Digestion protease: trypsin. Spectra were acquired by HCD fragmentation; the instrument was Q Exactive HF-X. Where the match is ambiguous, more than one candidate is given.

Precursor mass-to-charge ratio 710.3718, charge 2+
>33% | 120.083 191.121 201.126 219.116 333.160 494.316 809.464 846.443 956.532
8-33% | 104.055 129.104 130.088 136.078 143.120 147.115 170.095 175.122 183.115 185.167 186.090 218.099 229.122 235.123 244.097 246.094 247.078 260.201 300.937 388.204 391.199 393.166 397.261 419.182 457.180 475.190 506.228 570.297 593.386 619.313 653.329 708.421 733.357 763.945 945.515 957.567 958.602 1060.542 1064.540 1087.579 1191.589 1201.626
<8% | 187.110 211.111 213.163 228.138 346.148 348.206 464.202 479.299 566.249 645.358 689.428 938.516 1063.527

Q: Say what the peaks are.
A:
494.316: y4+
120.083: immonium F
333.160: b3+
956.532: y8+
809.464: y7+
219.116: b2+
191.121: a2+
593.386: y5+
235.123: PH internal
147.115: y1+
186.090: AN internal
1087.579: y9+
129.104: y1-H2O+
218.099: NM-CO internal
104.055: immonium M
708.421: y6+
1201.626: y10+
246.094: NM internal
260.201: y2+
397.261: y3+
393.166: NMF internal
130.088: y1-NH3+
348.206: PHL internal
938.516: y8-H2O+
464.202: b4+

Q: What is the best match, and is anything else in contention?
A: FANMFTDVPHLK
How sure: 99%
Likely interfering peptide: EVMDVLNIDSER, charge 2, m/z 710.35; its peaks: y1+ 175.122, b2+ 229.122, y3+ 391.199, b4+ 475.190, y4+ 506.228, y5+ 619.313, y6+ 733.357, y7+ 846.443, y8+ 945.515, y9+ 1060.542, y10+ 1191.589